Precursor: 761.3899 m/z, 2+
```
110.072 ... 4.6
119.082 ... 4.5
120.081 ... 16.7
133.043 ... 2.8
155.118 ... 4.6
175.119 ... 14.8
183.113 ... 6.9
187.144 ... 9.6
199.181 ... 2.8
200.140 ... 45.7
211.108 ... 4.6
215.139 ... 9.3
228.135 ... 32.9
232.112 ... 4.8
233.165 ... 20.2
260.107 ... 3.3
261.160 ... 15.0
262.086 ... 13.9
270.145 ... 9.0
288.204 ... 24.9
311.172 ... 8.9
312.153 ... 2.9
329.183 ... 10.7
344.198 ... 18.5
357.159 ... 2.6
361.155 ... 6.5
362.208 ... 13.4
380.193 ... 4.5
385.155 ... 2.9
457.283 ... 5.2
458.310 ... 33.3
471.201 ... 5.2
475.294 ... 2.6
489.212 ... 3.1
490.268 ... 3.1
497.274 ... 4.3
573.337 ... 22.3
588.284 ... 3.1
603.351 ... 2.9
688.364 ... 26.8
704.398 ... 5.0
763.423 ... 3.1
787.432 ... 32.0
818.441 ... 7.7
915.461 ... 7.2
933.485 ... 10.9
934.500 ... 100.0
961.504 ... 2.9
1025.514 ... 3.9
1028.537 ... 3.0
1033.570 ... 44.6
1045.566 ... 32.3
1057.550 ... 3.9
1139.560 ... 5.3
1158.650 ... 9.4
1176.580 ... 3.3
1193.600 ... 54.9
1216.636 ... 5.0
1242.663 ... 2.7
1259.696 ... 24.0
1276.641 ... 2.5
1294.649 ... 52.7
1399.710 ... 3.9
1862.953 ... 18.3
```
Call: C[Carbamidomethyl]VAGSIFDVAVDIR
ID confidence: 0.85
Formula: C66H108N18O21S; Calculated monoisotopic mass: 1520.7657 Da; Error: -0.3 ppm; Source protein: dTDP-4-dehydrorhamnose 3,5-epimerase (rmlC, A0A6B9XYN5); Precursor neutral mass: 1520.765 Da
Marked peaks:
175.119: y1
288.204: y2
573.337: y5
787.432: y7
934.500: y8
260.107: b2
588.284: b6
133.043: a1
232.112: a2
228.135: internal VAG
329.183: internal AGSI
120.081: imm(F)

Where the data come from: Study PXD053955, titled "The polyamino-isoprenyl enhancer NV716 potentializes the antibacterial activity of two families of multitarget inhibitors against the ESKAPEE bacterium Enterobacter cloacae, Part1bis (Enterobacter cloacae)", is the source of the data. The sample under study is from Enterobacter cloacae. Conditions of this sample: strain: ATCC 23355; material: cell lysate; extract: streptavidin enrichment of click-labelled proteins. Enzyme used for proteolysis: trypsin. MS/MS acquired on Q Exactive Plus. The peak lists were processed by MaxQuant, which moves fragments of known charge to their 1+ m/z.